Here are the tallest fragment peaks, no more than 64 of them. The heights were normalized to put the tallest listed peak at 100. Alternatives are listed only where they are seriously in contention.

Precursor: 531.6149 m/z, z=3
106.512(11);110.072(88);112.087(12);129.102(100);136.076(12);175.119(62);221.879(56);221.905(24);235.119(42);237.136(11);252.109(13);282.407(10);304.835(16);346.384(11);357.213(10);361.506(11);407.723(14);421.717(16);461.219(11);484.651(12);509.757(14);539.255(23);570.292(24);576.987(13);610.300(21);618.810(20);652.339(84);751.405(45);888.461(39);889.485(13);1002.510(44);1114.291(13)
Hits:
1. KLDPHNHVLYSNR | 0.99
Precursor mass error: +0.6 ppm
Intensity explained: 63%
Bond coverage: 8 of 12
Protein match: Stress-induced-phosphoprotein 1 (STIP1, P31948)
Residues: 32-44
Labelled peaks: y1+ (175.119), y4+ (539.255), y5+ (652.339), y6+ (751.405), y7+ (888.461), y8+ (1002.510), y9++ (570.292), y10++ (618.810), b3+ (357.213), b7++ (421.717), y10-NH3++ (610.300), internal-PH (235.119), internal-HV (237.136), internal-HN (252.109), imm H (110.072), imm R-NH3 (112.087), imm Y (136.076)

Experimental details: This one is from Homo sapiens. Sample conditions: material: liver tissue; method: LC-MS/MS, Q Exactive HF. Fragmentation: HCD.